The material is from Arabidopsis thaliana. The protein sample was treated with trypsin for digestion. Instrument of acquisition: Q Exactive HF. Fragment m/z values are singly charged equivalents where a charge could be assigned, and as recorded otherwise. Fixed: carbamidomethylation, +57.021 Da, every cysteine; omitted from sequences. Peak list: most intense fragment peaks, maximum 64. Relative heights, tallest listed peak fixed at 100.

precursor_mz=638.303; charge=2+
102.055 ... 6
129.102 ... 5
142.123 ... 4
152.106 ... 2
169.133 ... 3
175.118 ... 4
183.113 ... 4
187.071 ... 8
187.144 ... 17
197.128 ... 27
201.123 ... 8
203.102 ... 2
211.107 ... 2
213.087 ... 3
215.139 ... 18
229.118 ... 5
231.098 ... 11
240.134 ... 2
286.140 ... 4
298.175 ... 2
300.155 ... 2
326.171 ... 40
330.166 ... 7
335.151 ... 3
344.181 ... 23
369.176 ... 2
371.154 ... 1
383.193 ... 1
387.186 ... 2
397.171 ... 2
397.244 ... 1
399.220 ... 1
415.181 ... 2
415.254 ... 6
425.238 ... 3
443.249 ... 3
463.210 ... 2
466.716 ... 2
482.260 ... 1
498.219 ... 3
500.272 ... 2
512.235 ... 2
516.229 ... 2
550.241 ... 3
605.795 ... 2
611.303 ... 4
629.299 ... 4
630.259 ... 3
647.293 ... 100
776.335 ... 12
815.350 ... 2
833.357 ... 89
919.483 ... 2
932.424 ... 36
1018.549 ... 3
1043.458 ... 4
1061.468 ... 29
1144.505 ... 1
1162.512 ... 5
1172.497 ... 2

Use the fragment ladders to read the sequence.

In neutral form, the 2+ precursor at m/z 638.303 has a mass of 1274.591 Da.

y series (read from the C-terminus; start 19.018, water plus a proton):
y1 175.118: +156.100 = R
y2 335.151: +160.033 = C(+57.02)
y3 463.210: +128.059 = Q
y4 550.241: +87.031 = S
y5 647.293: +97.052 = P
y6 776.335: +129.042 = E
y7 833.357: +57.022 = G
y8 932.424: +99.067 = V
y9 1061.468: +129.044 = E
y10 1162.512: +101.044 = T
Remaining mass between the last y ion and MH+: 113.09 = L/I

The b series is read from the N-terminus and starts from a proton (1.007):
b2 215.139: +214.132 = possibly L/I + T (order not shown)
b3 344.181: +129.042 = E
b4 443.249: +99.068 = V
b5 500.272: +57.023 = G

With a calculated mass of 1274.593 Da, LTEVGEPSQCR is the matched peptide. The mass differences alone cannot distinguish L from I.

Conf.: near certain, 99%
Fragment assignments: 102.06 (immonium E), 175.12 (y1), 187.07 (int. GE), 187.14 (a2), 197.13 (b2-H2O), 201.12 (int. EV-CO), 203.10 (int. TE-CO), 211.11 (int. EV-H2O), 213.09 (int. TE-H2O), 215.14 (b2), 229.12 (int. EV), 231.10 (int. TE), 286.14 (int. EVG), 326.17 (b3-H2O), 330.17 (int. TEV), 335.15 (y2), 344.18 (b3), 371.15 (int. GEPS), 383.19 (int. VGEP), 387.19 (int. TEVG), 415.18 (int. EVGE), 415.25 (a4), 425.24 (b4-H2O), 443.25 (b4), 463.21 (y3), 466.72 (y8++), 482.26 (b5-H2O), 500.27 (b5), 550.24 (y4), 611.30 (b6-H2O), 629.30 (p-H2O++), 647.29 (y5), 776.34 (y6), 815.35 (y7-H2O), 833.36 (y7), 932.42 (y8), 1043.46 (y9-H2O), 1061.47 (y9), 1144.51 (y10-H2O), 1162.51 (y10)